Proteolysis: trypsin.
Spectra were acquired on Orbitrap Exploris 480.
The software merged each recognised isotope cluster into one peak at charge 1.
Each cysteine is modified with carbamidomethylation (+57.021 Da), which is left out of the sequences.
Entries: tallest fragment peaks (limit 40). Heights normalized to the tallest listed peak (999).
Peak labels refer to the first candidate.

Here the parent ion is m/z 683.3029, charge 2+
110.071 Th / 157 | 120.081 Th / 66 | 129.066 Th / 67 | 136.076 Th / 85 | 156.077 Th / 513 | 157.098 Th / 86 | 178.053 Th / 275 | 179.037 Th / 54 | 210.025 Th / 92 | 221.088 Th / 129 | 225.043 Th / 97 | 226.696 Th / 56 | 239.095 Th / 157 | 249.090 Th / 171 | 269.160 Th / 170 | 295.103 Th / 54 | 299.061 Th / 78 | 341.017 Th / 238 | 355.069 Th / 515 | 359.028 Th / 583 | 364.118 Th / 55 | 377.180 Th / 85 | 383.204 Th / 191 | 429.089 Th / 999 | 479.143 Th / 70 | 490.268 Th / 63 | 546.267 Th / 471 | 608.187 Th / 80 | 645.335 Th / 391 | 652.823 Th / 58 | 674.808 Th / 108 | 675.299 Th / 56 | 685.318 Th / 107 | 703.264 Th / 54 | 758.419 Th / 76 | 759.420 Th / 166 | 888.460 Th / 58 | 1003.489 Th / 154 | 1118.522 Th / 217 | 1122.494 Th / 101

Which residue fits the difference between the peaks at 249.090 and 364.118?
Here the gap is 115.028, a match for aspartate (D) with its residue mass of 115.027.

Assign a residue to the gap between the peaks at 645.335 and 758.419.
The interval measures 113.084 and matches leucine or isoleucine (L/I), residue mass 113.084.

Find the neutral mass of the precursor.
1364.591 Da; that is (m/z − 1.00728) times 2.

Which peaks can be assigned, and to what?
- y1, 156.08
- y2, 269.16
- y3, 383.20
- y4, 546.27
- y5, 645.34
- y6, 758.42
- b2, 249.09
- b3, 364.12
- b4, 479.14
- b5, 608.19
- b6-H2O, 703.26
- internal VYN, 377.18
- internal LVYN, 490.27
- immonium H, 110.07
- immonium Y, 136.08

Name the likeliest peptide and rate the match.
1) M[Oxidation]TDDELVYNIH, probability 99%

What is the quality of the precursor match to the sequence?
The theoretical value, m/z 683.3032, yields a relative error of -0.4 ppm.

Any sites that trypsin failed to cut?
It has none.

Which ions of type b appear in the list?
b2, b3, b4 and b5.